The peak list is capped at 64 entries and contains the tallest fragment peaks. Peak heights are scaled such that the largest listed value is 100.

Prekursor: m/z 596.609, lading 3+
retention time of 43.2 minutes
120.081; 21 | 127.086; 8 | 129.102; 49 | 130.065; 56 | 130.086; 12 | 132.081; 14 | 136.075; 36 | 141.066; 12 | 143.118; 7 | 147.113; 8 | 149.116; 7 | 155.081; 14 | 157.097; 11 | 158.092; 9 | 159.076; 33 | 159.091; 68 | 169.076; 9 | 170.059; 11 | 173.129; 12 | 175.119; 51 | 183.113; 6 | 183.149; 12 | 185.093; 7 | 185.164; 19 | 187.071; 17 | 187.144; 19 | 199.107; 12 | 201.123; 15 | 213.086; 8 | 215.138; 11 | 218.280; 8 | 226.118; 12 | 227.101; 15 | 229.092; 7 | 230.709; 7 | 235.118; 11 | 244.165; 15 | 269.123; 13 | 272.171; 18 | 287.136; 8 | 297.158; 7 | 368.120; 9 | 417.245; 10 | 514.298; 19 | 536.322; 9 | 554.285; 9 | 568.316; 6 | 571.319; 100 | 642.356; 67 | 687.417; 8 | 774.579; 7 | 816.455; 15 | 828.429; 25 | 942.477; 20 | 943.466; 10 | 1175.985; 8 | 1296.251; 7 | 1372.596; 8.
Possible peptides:
1) DANNQM(ox)GVNWAGPIER (prob. 99%)
Elemental formula: C74H114N24O26S
Intensity explained: 51%
Backbone bonds with an ion: 8 of 15
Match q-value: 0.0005
From protein: Glycosyl hydrolase, putative (AFUA_2G00680, Q4WIT8)
Position in protein: 340-355
Observed mass: 1786.805 Da
Annotation:
m/z 127.086: int GP-CO
m/z 129.102: int GV-CO
m/z 155.081: int GP
m/z 157.097: int GV
m/z 158.092: y1-NH3
m/z 159.076: a2
m/z 159.091: immonium W
m/z 175.119: y1
m/z 187.071: b2
m/z 226.118: int AGP
m/z 229.092: int NN
m/z 287.136: y2-NH3
m/z 417.245: y3
m/z 514.298: y4
m/z 571.319: y5
m/z 642.356: y6
m/z 828.429: y7
m/z 942.477: y8

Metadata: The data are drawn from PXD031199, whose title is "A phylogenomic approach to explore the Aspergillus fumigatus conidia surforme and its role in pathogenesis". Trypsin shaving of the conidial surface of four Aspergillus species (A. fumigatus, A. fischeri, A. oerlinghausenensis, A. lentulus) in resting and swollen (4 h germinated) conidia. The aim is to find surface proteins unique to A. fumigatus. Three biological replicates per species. The sample: material: conidial surface peptides (trypsin shaving); medium: potato dextrose agar. Peptides were generated by digestion with trypsin. Instrument | Q Exactive HF.